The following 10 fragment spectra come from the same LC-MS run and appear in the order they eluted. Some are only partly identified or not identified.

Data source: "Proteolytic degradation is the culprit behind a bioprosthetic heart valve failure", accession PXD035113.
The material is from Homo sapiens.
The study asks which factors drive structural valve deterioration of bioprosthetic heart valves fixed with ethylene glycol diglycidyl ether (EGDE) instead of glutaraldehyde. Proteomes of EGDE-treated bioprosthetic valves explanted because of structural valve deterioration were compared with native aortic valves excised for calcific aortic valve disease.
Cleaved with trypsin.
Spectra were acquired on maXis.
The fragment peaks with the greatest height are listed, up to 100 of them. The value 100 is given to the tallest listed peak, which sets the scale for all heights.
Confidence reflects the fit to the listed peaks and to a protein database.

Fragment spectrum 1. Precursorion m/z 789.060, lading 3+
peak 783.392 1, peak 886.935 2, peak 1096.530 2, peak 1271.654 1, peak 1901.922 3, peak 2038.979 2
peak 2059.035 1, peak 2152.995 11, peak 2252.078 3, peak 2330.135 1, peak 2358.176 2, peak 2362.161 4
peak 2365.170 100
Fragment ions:
| m/z | ion |
|---|---|
| 1096.530 | y9 |
| 886.935 | y15^2+ |
| 1901.922 | y16 |
| 2038.979 | y17 |
| 2152.995 | y19 |
| 2252.078 | y20 |
| 783.392 | prec-17^3+ |
| 2365.170 | prec |
Peptide candidates:
1. IVGGHEAQPHSRPYMASLQMR 90%
Share of listed intensity explained: 93%
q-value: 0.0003

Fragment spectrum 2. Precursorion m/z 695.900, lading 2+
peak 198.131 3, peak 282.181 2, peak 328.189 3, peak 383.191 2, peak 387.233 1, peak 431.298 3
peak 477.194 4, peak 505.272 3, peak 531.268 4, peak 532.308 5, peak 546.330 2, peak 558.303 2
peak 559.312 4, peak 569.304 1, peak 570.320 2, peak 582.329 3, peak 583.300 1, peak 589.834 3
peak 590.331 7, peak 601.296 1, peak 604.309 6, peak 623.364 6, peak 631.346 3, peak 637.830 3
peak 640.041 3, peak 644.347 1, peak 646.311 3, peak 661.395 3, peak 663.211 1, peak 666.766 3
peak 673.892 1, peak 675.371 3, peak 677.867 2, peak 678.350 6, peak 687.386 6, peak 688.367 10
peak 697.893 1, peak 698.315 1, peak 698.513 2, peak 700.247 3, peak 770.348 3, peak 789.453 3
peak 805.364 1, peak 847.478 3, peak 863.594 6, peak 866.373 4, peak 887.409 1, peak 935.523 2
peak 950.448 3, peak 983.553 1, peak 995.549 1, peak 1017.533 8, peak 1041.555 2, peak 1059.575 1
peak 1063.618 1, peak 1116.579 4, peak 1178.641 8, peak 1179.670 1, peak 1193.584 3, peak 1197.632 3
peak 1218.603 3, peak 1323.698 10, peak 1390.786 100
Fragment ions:
| m/z | ion |
|---|---|
| 431.298 | y3 |
| 546.330 | y4 |
| 675.371 | y5 |
| 935.523 | y7 |
| 1063.618 | y8 |
| 532.308 | y8^2+ |
| 1178.641 | y9 |
| 589.834 | y9^2+ |
| 328.189 | b3 |
| 1059.575 | b9 |
| 1041.555 | b9-18 |
| 687.386 | prec-17^2+ |
Peptide candidates:
1. LVDKFLEDVK(cam)K 65%
2. another sequence or form 35%

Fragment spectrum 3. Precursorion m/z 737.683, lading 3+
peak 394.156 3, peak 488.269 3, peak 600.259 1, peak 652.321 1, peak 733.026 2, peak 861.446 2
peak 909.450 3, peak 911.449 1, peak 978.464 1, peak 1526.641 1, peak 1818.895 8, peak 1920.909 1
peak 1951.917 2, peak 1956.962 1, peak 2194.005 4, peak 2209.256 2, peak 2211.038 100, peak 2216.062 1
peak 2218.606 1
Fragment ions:
| m/z | ion |
|---|---|
| 861.446 | y7 |
| 909.450 | y15^2+ |
| 652.321 | y16^3+ |
| 394.156 | b3 |
| 978.464 | b8 |
| 2211.038 | prec |
Peptide candidates:
1. C(pyrocam)IHPC(cam)IITEENMNKNNIK 40%
2. another sequence or form 60%

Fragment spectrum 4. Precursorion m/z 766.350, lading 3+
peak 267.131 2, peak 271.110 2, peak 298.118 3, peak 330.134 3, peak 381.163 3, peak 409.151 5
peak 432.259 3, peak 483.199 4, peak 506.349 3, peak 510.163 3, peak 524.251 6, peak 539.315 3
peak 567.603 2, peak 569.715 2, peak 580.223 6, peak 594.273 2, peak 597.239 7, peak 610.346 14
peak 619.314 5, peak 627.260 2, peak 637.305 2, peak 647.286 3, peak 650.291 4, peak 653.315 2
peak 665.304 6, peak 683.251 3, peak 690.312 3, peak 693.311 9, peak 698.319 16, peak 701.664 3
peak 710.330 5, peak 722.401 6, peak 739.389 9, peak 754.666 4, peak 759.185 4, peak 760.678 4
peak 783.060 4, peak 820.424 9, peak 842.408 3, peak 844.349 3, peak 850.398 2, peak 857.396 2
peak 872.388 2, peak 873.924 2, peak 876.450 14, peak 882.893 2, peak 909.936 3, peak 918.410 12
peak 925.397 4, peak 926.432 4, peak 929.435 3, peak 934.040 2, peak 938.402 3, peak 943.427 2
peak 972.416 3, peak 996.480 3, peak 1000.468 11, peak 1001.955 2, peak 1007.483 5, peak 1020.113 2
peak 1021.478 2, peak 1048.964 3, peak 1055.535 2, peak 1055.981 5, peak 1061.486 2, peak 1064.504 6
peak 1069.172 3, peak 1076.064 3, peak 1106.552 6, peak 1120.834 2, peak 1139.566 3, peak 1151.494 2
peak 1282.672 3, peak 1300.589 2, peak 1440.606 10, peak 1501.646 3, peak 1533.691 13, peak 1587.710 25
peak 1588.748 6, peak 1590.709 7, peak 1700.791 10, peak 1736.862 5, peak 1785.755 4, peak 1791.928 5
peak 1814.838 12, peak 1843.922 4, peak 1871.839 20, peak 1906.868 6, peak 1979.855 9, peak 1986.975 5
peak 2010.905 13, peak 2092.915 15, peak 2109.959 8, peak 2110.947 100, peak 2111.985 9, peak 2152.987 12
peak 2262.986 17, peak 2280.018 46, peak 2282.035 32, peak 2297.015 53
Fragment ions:
| m/z | ion |
|---|---|
| 539.315 | y4 |
| 610.346 | y5 |
| 739.389 | y6 |
| 876.450 | y7 |
| 1007.483 | y8 |
| 1106.552 | y9 |
| 1587.710 | y13 |
| 1700.791 | y14 |
| 1814.838 | y15 |
| 1000.468 | y17^2+ |
| 2110.947 | y18 |
| 1055.981 | y18^2+ |
| 298.118 | b2 |
| 483.199 | b4 |
| 597.239 | b5 |
| 710.330 | b6 |
| 857.396 | b7 |
| 844.349 | b14^2+ |
| 1871.839 | b16 |
| 2092.915 | y18-18 |
| 409.151 | b3-17 |
| 580.223 | b5-17 |
| 693.311 | b6-17 |
| 926.432 | b8-18 |
| 760.678 | prec-17^3+ |
Peptide candidates:
1. WQ(-nh3)QGNIFSC(cam)SVMHEALHNR 65%
2. WQQ(-nh3)GNIFSC(cam)SVMHEALHNR 5%
3. another sequence or form 30%
The site of the modification is ambiguous.

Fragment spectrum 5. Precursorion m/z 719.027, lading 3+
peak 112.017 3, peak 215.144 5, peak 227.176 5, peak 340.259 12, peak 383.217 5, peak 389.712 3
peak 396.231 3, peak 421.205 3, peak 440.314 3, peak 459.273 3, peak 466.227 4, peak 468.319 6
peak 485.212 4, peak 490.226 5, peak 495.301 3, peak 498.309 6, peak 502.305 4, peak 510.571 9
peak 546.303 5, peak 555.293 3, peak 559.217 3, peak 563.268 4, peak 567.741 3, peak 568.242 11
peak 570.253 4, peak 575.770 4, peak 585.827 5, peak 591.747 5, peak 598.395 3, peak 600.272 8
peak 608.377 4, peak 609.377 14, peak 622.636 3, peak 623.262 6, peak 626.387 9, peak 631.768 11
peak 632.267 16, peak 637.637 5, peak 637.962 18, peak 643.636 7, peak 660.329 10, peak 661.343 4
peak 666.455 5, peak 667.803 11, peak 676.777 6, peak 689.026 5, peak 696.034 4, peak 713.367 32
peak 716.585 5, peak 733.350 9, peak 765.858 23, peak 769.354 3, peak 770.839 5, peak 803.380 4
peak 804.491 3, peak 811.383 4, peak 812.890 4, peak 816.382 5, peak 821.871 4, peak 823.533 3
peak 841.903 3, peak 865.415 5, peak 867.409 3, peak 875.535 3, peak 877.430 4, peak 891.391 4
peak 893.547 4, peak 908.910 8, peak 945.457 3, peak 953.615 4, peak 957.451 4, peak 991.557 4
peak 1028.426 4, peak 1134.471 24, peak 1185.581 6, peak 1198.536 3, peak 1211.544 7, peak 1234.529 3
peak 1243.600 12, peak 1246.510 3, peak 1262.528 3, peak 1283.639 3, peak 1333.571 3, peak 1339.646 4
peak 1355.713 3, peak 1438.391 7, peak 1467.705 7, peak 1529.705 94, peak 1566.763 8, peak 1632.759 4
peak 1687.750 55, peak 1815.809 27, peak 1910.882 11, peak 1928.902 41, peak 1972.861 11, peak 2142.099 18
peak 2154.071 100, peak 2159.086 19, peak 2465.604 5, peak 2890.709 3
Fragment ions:
| m/z | ion |
|---|---|
| 490.226 | y4 |
| 660.329 | y6 |
| 1134.471 | y10 |
| 567.741 | y10^2+ |
| 1262.528 | y11 |
| 631.768 | y11^2+ |
| 1333.571 | y12 |
| 1529.705 | y14 |
| 1687.750 | y16 |
| 1815.809 | y17 |
| 1928.902 | y18 |
| 643.636 | y18^3+ |
| 227.176 | b2 |
| 340.259 | b3 |
| 468.319 | b4 |
| 626.387 | b6 |
| 893.547 | b9 |
| 1566.763 | b15 |
| 485.212 | y9-18^2+ |
| 1198.536 | y11-64 |
| 623.262 | y11-17^2+ |
| 1910.882 | y18-18 |
| 608.377 | b6-18 |
| 804.491 | b8-18 |
| 875.535 | b9-18 |
| 598.395 | a6 |
| 632.267 | y11^2+ iso1 |
Peptide candidates:
1. ILLQGTPVAQM(ox)T(-h2o)EDAVDAER 40%
2. ILLQGTPVAQM(ox)TED(-h2o)AVDAER 30%
3. ILLQGTPVAQM(ox)TE(-h2o)DAVDAER 20%
The site of the modification is ambiguous.

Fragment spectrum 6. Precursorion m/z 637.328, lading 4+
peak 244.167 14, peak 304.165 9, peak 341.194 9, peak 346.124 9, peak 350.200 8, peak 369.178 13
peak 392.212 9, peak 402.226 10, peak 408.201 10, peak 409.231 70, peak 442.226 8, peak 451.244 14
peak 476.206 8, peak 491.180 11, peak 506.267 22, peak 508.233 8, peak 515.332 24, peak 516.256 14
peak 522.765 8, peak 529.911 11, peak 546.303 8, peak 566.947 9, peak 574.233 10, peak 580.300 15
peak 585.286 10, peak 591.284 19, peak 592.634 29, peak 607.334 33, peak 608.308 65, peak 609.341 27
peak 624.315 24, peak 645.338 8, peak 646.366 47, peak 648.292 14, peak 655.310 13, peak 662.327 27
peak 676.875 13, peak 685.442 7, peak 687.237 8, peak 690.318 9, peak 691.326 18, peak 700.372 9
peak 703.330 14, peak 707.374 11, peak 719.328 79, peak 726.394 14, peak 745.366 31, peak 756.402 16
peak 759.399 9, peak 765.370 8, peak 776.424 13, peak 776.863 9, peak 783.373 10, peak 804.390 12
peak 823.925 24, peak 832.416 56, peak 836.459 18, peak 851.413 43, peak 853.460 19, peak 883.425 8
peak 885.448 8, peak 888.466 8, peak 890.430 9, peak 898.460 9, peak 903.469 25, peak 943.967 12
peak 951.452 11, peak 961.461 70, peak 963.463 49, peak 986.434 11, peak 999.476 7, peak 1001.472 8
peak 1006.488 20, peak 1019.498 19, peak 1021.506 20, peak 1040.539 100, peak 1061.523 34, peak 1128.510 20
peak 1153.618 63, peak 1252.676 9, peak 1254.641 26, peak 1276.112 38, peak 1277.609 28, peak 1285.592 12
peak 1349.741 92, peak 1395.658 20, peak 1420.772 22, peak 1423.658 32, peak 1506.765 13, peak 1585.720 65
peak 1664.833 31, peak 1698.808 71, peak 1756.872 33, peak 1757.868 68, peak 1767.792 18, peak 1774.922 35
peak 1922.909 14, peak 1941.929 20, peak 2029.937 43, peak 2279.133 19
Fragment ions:
| m/z | ion |
|---|---|
| 515.332 | y5 |
| 646.366 | y6 |
| 903.469 | y8 |
| 1040.539 | y9 |
| 1153.618 | y10 |
| 1252.676 | y11 |
| 1349.741 | y12 |
| 1420.772 | y13 |
| 759.399 | y14^2+ |
| 823.925 | y15^2+ |
| 1774.922 | y16 |
| 1506.765 | b14 |
| 885.448 | y8-18 |
| 1756.872 | y16-18 |
| 1757.868 | y16-17 |
| 608.308 | b6-17 |
| 304.165 | b6-18^2+ |
| 883.425 | b8-17 |
| 442.226 | b8-17^2+ |
| 745.366 | b14-17^2+ |
| 369.178 | int PDGV |
Peptide candidates:
1. QKPDGVFQED(-h2o)APVIHQEMIGGLR 80%
2. QKPDGVFQE(-h2o)DAPVIHQEMIGGLR 5%
The site of the modification is ambiguous.

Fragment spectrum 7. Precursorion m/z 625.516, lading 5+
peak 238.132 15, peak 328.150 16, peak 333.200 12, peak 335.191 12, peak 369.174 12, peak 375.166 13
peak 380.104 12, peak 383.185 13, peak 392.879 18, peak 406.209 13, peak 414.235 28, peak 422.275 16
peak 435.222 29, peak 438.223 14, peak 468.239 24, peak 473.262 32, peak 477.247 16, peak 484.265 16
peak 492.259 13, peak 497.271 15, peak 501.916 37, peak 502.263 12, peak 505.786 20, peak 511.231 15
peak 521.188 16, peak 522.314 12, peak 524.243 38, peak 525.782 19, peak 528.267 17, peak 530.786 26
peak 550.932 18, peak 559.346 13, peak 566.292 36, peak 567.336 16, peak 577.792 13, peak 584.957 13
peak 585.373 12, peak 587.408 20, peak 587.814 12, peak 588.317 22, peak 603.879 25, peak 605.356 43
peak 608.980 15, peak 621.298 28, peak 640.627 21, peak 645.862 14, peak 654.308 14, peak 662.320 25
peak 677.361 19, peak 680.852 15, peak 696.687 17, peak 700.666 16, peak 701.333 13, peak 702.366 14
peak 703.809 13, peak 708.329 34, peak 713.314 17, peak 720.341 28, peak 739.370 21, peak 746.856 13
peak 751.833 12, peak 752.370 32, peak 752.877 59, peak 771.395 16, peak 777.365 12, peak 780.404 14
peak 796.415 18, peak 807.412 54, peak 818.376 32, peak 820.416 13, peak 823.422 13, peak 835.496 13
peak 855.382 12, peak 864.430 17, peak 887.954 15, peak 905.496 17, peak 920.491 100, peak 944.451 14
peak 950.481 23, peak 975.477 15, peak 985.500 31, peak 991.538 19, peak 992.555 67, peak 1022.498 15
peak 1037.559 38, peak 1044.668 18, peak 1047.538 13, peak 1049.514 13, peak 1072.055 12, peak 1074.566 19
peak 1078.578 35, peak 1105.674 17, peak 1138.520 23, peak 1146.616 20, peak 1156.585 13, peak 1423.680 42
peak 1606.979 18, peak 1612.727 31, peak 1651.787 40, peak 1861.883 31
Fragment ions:
| m/z | ion |
|---|---|
| 492.259 | y4 |
| 605.356 | y5 |
| 807.412 | y7 |
| 920.491 | y8 |
| 991.538 | y9 |
| 1078.578 | y10 |
| 975.477 | y18^2+ |
| 414.235 | b4 |
| 796.415 | b8 |
| 1037.559 | b11 |
| 587.814 | b12^2+ |
| 752.370 | b15^2+ |
| 501.916 | b15^3+ |
| 550.932 | b16^3+ |
| 1861.883 | b18 |
| 621.298 | b18^3+ |
| 588.317 | y5-17 |
| 702.366 | y6-18 |
| 530.786 | y10-18^2+ |
| 468.239 | b5-17 |
Peptide candidates:
1. KVADALTN(-nh3)AVAHVDDM(ox)PNALSALSDLHAHK 30%
2. another sequence or form 70%

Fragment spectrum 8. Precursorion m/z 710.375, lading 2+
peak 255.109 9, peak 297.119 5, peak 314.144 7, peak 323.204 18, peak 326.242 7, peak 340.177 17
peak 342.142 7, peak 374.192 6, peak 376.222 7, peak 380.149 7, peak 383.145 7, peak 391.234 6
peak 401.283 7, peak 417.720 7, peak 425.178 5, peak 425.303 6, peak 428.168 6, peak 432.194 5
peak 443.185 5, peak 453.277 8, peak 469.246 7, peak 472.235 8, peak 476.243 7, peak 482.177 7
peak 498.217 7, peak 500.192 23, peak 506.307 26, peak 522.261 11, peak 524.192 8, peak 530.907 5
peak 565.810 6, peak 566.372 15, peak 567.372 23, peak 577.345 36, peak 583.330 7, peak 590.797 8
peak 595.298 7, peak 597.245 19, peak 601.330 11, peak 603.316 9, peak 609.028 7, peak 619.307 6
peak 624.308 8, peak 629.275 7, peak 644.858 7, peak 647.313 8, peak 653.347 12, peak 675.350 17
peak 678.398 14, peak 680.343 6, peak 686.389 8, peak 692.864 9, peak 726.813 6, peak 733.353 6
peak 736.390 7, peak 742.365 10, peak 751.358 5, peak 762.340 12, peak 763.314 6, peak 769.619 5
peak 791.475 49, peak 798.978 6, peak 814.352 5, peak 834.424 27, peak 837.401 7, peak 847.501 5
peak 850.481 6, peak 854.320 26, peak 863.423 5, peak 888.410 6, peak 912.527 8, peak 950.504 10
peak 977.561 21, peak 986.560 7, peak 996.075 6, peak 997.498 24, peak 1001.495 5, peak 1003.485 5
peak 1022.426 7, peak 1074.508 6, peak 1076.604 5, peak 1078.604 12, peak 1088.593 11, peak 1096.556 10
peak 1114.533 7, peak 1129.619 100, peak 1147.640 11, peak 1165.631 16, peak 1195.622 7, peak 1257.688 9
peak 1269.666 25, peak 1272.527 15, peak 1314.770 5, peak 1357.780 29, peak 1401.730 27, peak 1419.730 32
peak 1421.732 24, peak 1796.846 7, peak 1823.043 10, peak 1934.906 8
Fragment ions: none
Peptide candidates: none found

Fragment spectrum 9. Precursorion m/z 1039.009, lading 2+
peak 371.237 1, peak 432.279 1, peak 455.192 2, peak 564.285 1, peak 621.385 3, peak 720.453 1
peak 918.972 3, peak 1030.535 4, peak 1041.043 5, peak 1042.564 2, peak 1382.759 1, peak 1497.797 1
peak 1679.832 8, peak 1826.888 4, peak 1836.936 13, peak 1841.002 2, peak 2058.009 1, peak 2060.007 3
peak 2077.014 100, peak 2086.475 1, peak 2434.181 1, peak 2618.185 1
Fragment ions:
| m/z | ion |
|---|---|
| 371.237 | y3 |
| 621.385 | y5 |
| 720.453 | y6 |
| 1679.832 | y13 |
| 1826.888 | y14 |
Peptide candidates:
1. SYFPESW(diox)LWEVHLVPR 20%
2. SYFPESWLW(diox)EVHLVPR 20%
3. another sequence or form 60%
The site of the modification is ambiguous.

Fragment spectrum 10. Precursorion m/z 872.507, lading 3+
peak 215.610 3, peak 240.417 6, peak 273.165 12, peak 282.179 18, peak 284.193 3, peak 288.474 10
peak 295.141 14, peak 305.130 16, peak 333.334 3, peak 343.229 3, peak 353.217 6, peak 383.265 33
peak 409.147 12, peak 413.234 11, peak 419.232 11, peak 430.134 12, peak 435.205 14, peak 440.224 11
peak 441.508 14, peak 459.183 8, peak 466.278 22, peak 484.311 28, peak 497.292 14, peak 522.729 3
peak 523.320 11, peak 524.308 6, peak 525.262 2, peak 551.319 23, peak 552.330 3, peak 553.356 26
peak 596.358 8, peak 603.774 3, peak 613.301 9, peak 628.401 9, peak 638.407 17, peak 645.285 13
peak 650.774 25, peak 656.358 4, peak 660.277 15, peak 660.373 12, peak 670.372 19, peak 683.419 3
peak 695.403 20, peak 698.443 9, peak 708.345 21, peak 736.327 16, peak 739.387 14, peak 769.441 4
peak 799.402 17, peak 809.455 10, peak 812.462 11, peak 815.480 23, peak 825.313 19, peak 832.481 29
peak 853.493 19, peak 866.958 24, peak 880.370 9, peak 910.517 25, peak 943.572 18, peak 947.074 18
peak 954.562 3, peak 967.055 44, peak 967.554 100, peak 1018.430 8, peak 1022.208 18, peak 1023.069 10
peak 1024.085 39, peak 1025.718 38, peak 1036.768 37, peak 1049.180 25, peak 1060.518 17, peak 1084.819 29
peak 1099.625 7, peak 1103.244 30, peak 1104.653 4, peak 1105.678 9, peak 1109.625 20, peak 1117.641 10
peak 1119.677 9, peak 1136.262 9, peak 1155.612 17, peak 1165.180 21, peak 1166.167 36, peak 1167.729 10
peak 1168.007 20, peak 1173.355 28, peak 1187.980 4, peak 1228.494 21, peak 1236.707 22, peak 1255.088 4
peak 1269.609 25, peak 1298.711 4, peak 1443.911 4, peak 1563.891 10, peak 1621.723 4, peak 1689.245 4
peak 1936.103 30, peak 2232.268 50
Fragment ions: none
Peptide candidates: no confident match